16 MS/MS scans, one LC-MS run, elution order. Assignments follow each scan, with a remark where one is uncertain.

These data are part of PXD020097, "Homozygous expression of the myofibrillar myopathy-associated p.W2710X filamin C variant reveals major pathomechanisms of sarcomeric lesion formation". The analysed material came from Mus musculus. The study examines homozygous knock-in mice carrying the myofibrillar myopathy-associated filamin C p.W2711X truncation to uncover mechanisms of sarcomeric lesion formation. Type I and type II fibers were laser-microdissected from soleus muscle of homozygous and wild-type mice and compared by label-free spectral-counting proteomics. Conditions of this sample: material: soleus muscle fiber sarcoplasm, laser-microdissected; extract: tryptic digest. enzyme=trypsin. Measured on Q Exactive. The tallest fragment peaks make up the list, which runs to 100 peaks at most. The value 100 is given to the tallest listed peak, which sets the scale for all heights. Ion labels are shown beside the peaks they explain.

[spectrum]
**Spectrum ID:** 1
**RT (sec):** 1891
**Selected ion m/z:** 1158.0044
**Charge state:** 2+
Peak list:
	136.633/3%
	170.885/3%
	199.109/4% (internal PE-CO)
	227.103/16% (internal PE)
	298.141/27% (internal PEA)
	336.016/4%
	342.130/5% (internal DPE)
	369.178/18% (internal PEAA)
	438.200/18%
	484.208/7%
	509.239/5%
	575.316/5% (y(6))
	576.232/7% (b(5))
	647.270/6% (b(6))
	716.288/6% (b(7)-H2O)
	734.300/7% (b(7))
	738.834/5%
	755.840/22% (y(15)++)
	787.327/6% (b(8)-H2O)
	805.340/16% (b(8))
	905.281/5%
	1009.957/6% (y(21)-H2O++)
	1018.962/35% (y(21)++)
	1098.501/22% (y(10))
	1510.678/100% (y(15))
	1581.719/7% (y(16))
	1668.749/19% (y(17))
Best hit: YDPEAASAPGSGNPC(+57.02)HEASAAQK - fairly high
Calculated monoisotopic mass: 2313.9920 Da
Bonds covered: 7 of 22
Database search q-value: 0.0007
Specificity: one end was not made by the enzyme

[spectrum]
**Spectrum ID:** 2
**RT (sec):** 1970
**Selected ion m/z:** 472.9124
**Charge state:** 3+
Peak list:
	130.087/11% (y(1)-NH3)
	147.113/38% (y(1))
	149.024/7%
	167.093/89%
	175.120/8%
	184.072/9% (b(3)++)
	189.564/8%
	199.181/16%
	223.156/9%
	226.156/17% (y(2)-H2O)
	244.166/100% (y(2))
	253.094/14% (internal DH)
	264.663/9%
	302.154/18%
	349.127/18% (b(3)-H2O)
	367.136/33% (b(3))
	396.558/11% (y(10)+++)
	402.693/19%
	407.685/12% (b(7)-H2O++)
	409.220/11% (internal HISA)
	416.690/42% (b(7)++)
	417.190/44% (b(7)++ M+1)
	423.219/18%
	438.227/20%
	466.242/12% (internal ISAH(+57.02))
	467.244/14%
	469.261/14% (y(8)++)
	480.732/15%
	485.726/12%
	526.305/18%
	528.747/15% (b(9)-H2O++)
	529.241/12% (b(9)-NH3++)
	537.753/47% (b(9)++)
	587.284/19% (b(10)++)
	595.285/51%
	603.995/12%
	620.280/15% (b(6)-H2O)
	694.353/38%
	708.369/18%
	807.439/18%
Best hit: NDHISAH(+57.02)LEVPK - medium

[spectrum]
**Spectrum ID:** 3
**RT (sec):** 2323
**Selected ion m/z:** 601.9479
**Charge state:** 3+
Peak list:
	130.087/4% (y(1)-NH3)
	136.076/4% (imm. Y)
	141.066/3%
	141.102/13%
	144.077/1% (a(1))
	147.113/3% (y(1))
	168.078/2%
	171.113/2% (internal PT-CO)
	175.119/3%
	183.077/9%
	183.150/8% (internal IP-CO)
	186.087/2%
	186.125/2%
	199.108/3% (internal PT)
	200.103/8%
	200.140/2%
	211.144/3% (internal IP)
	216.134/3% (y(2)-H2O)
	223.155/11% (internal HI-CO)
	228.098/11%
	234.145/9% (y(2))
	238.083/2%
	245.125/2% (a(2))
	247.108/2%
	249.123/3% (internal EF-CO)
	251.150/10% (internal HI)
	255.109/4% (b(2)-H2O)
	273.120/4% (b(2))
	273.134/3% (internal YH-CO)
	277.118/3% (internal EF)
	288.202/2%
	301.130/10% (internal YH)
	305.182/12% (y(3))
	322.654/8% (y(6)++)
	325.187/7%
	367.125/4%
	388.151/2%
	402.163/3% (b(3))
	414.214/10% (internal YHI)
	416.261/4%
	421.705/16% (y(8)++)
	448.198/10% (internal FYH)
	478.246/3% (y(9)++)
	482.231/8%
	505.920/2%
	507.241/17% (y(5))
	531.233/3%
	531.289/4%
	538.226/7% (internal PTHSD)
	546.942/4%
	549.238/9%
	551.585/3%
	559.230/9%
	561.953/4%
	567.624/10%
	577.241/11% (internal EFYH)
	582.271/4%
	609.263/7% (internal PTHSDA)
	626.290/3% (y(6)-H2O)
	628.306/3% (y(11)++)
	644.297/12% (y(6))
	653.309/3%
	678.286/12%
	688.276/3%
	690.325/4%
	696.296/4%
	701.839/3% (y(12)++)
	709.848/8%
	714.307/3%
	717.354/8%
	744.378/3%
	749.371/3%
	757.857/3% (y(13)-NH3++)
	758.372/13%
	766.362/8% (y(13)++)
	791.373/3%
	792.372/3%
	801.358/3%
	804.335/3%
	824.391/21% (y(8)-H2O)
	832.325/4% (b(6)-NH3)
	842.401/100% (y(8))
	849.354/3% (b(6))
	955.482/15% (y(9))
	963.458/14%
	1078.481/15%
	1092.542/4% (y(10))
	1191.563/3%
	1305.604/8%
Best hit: (+57.02)-NTEFYHIPTHSDASK - medium

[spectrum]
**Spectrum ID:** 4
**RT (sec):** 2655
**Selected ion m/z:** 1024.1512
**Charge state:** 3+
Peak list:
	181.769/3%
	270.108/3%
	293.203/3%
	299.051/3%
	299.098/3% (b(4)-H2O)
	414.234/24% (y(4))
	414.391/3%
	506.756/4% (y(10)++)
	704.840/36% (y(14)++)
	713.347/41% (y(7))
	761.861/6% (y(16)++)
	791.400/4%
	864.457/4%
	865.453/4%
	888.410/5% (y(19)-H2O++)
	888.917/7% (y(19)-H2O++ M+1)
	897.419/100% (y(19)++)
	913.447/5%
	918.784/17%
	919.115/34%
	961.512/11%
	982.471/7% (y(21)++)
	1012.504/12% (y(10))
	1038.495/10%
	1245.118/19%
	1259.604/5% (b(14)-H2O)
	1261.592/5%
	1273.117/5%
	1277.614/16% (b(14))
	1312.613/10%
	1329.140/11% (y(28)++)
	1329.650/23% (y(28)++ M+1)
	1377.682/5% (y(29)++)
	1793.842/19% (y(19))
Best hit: GDSGPP(+15.99)GPQGLQGIP(+15.99)GTGGPP(+15.99)GENGKP(+15.99)GEP(+15.99)GPK - very low

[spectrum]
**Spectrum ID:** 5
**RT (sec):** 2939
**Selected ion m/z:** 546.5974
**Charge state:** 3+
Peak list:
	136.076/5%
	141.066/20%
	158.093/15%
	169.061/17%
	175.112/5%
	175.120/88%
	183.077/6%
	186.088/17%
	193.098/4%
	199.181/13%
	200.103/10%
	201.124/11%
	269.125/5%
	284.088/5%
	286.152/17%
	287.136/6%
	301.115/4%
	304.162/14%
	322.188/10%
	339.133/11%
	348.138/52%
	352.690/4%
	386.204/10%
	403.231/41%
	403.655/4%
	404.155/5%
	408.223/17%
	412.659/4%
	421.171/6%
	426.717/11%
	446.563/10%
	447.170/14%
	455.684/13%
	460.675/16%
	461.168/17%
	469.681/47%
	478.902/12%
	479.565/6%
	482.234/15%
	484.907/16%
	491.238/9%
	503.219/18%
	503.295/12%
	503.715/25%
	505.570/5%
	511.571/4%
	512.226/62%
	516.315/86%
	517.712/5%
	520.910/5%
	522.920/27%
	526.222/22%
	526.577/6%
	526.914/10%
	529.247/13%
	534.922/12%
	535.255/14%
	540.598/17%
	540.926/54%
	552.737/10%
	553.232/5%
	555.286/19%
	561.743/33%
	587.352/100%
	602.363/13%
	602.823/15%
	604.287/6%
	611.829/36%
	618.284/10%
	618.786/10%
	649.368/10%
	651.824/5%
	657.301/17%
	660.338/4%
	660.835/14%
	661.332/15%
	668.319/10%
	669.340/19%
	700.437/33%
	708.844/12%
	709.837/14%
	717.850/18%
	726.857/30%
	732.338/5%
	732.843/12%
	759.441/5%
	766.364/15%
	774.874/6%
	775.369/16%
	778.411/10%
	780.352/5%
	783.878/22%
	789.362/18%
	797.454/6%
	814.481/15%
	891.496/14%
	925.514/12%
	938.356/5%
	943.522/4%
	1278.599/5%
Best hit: none found

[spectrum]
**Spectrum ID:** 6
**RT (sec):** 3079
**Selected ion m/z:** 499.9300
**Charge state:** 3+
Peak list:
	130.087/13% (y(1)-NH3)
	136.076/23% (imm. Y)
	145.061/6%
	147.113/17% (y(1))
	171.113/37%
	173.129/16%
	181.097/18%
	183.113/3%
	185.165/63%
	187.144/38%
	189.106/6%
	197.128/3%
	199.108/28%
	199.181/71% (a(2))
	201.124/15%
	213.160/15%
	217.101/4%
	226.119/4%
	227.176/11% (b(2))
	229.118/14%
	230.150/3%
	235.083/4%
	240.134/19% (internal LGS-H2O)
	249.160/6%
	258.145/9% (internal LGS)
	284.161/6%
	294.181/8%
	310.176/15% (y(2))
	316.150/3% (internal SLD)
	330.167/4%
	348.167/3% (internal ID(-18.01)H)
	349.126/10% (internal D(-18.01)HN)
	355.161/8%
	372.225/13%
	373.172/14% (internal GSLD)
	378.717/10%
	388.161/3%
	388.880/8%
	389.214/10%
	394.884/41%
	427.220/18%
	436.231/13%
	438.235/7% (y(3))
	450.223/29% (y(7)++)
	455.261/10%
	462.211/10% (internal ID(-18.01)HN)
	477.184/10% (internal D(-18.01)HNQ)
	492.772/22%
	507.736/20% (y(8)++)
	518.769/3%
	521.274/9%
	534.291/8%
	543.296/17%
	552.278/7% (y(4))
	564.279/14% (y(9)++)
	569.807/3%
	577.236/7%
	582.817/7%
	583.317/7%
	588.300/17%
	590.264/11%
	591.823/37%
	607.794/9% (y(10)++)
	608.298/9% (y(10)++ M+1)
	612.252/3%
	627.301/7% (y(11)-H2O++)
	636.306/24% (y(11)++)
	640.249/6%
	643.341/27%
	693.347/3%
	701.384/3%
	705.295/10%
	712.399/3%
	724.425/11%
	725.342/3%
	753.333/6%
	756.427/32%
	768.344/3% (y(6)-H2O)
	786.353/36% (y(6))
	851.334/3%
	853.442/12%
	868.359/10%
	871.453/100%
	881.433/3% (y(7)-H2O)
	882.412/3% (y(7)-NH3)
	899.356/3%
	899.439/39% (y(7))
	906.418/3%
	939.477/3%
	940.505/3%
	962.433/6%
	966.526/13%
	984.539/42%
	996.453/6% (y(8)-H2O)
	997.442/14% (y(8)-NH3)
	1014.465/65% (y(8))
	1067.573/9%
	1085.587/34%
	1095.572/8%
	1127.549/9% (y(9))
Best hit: LLGSLDID(-18.01)HNQYK - fairly high
Calculated monoisotopic mass: 1496.7623 Da
Bonds covered: 10 of 12
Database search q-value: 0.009

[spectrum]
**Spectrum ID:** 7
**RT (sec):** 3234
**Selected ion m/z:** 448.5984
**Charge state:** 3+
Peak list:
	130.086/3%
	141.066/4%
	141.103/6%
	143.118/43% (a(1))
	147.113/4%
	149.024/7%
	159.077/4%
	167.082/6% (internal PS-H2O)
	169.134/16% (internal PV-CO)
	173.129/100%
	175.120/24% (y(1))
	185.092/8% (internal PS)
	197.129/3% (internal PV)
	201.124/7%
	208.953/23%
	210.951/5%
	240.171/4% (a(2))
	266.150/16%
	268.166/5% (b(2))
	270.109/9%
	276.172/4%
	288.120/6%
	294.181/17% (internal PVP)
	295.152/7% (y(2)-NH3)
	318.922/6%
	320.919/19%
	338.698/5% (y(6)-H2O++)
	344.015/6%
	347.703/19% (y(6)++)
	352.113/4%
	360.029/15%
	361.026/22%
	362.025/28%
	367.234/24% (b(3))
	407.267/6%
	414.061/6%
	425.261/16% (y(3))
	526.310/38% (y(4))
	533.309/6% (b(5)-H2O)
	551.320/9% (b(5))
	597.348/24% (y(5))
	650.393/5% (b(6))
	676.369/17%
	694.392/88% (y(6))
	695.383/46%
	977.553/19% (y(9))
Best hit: (+57.02)-LPVPSVPATIHR - medium

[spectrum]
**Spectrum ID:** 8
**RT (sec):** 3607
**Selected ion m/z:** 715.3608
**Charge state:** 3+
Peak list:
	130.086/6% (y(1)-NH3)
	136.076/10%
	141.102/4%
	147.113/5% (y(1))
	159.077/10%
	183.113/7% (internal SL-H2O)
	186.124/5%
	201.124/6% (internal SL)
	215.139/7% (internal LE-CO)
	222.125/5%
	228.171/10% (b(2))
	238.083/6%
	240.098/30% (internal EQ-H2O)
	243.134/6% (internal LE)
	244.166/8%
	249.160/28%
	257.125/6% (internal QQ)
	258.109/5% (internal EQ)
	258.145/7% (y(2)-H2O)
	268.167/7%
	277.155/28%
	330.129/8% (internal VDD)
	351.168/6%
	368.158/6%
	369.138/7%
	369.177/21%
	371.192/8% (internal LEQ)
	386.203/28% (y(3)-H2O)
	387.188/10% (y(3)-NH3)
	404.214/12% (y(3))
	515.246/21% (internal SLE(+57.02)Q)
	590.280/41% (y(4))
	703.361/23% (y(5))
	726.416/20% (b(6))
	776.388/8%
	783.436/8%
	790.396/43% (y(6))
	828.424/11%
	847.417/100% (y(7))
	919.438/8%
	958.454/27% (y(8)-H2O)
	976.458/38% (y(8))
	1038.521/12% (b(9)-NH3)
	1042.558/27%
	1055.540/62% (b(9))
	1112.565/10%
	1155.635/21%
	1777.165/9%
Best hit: VKLEQQVDDLEGSLE(+57.02)QEK - medium

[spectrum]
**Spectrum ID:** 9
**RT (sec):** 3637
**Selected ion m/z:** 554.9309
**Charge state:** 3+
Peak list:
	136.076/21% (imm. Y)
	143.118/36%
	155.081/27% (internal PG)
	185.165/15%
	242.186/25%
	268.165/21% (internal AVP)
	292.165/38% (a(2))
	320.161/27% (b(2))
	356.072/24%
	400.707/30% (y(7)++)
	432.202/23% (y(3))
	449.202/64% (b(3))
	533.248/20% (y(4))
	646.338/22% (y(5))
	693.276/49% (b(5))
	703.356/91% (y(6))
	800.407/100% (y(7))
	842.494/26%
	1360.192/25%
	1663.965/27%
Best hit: (+57.02)-VYEEDAVPGLTPC(+57.02)R - medium

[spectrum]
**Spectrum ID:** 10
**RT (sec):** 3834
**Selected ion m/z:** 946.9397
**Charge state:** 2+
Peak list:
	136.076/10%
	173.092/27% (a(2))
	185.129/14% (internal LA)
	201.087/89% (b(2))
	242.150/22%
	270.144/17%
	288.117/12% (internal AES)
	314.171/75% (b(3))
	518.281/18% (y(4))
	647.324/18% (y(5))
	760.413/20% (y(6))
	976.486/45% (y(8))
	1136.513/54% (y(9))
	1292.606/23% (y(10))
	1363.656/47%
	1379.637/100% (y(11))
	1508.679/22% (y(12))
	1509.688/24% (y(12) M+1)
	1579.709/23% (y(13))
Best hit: AELAESK(+27.99)C(+57.02)SELEEELK - fairly high
Calculated monoisotopic mass: 1891.8721 Da
Bonds covered: 10 of 15
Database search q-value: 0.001

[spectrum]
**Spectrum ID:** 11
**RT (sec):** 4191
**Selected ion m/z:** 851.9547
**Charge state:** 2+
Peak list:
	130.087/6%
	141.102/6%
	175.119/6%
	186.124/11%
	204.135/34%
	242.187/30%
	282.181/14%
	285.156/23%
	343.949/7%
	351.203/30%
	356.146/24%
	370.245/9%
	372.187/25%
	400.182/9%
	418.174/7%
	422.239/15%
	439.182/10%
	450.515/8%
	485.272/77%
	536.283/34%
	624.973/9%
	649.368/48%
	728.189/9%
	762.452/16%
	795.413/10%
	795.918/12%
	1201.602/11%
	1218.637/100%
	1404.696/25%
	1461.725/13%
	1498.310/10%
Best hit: none found

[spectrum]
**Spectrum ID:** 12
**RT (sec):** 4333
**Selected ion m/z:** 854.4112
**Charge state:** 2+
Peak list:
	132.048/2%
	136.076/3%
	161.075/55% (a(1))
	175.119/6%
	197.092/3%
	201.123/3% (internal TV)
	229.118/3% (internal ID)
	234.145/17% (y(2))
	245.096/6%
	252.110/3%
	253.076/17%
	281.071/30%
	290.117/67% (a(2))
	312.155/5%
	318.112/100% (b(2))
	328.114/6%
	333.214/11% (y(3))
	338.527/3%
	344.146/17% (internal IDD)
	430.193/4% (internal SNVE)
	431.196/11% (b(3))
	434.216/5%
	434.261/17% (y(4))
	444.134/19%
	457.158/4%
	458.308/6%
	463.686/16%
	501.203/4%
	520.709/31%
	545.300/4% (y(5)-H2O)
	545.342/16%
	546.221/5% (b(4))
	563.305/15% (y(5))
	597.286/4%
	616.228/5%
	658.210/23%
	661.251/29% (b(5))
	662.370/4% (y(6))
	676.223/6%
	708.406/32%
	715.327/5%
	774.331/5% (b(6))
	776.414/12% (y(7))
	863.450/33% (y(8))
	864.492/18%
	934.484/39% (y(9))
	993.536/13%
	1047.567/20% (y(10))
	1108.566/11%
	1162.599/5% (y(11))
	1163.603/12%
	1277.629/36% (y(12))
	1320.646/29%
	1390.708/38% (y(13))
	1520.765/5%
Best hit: (+57.02)-MEIDDLASNVETVSK - low; ME(+57.02)IDDLASNVETVSK - very low
The doubt is over which residue is modified.

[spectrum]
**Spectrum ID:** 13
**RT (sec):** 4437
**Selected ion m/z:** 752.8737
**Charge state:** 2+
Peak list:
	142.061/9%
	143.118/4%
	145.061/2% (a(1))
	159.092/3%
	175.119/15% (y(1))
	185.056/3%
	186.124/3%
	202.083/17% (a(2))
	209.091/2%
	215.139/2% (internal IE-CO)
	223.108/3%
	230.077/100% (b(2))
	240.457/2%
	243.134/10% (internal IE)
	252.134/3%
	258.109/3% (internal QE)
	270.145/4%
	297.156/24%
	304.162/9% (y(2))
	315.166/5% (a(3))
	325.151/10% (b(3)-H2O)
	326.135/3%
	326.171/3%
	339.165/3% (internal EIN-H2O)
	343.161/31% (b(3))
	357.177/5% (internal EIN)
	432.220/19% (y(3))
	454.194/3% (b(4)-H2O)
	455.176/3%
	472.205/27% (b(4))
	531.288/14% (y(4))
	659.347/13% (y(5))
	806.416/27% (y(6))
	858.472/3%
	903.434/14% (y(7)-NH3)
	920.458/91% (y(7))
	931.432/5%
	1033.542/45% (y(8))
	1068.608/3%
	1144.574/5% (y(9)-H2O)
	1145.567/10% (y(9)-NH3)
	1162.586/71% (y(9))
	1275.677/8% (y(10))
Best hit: (+57.02)-DGIEINFQVQER - low; D(+57.02)GIEINFQVQER - very low
The doubt is over which residue is modified.

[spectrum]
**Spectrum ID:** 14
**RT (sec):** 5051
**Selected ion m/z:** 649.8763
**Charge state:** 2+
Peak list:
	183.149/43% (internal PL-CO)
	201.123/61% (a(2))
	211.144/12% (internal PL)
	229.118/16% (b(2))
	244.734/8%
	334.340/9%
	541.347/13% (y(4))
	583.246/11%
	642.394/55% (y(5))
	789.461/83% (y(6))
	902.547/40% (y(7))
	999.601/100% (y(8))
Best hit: DIAPLFTK(+27.99)PLR - fairly high
Calculated monoisotopic mass: 1297.7394 Da
Bonds covered: 6 of 10
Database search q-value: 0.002

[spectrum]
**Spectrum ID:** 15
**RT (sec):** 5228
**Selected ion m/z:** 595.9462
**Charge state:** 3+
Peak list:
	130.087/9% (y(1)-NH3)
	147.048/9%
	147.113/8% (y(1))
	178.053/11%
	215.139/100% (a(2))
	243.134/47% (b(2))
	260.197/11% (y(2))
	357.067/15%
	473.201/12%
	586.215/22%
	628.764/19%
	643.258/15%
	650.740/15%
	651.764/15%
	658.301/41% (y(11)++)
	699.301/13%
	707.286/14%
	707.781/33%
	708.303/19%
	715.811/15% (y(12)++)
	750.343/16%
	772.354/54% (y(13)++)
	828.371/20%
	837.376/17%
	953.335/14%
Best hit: LELDDVTSNMEQIIK and a calcium ion in place of two protons (+37.947 Da), position not fixed by the fragments - low

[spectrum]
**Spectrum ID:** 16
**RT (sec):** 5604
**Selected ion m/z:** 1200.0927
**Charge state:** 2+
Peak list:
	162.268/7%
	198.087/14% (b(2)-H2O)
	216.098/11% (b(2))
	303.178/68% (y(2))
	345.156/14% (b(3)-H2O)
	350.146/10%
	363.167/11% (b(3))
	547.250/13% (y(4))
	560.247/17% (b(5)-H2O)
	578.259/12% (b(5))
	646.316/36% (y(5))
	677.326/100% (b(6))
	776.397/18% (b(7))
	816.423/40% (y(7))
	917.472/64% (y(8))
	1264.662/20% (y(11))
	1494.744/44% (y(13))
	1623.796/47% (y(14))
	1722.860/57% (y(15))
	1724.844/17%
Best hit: (+57.02)-ASFTNVVETEFTVTGLVEDQR - medium